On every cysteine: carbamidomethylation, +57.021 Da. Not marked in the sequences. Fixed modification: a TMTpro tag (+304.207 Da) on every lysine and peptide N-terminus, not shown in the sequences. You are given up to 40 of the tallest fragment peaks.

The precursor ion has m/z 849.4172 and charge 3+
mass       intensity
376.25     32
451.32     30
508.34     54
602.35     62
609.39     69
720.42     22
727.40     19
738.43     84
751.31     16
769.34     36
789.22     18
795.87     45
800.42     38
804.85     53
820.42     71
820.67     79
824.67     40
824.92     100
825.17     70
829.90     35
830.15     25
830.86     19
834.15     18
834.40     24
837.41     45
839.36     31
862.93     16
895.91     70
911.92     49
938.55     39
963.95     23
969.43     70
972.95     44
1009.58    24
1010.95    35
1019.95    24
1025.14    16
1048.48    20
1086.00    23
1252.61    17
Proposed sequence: APEPNNHTEY[Phospho]ASIETGK
Posterior probability: 0.99
Runners-up: none
Modifications: phosphorylation on Y10 | Monoisotopic mass: 2545.2347 Da | Explained intensity: 54% | Bond coverage: 9 of 16 | Neutral mass: 2545.230 Da | Residues the ladder does not order: P2-E3, P4-E9, S12-I13
Annotated peaks: b1 (376.25), y1 (451.32), y2 (508.34), b3 (602.35), y3 (609.39), y4-H2O (720.42), y4 (738.43), b10 2+ (769.34), b11 2+ (804.85), b12-H2O 2+ (839.36), b13-H2O 2+ (895.91), y6 (938.55), y14-H2O 2+ (963.95), b14 2+ (969.43), y14 2+ (972.95), y7 (1009.58), b15-H2O 2+ (1010.95), b15 2+ (1019.95), b16 2+ (1048.48), y16 2+ (1086.00), y8 (1252.61)

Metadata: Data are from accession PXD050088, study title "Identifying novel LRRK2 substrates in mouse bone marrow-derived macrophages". The sample comes from Mus musculus. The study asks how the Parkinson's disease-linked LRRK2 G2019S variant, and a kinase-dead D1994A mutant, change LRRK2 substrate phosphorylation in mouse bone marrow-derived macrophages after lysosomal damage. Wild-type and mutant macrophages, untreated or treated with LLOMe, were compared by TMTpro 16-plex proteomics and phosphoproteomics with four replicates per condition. The sample: material: bone marrow-derived macrophages. The proteins underwent trypsin digestion. Mass spectrometer: Orbitrap Eclipse. Fragmentation method: CID.